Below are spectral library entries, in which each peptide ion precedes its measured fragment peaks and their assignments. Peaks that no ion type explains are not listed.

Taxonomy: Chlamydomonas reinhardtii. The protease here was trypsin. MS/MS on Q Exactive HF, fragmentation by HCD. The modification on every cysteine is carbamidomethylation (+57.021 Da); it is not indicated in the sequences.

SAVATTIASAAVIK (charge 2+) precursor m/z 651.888
129.102 313 = y1-H2O
130.086 149 = y1-NH3
131.082 334 = a2
143.118 73 = int. AV-CO
147.113 328 = y1
159.077 848 = b2
171.113 193 = int. AV
173.093 181 = int. AT
230.114 109 = int. ASA
240.134 102 = b3-H2O
242.150 73 = int. AVA
258.145 1000 = b3
260.197 247 = y2
301.150 118 = int. ASAA
311.171 90 = b4-H2O
329.182 290 = b4
359.265 125 = y3
412.218 118 = b5-H2O
430.302 92 = y4
501.338 106 = y5
514.311 132 = y11-H2O++
588.374 250 = y6
659.409 554 = y7
772.493 383 = y8
873.543 321 = y9
974.590 327 = y10
1027.613 90 = y11-H2O
1045.624 265 = y11
How sure: near certain, 99%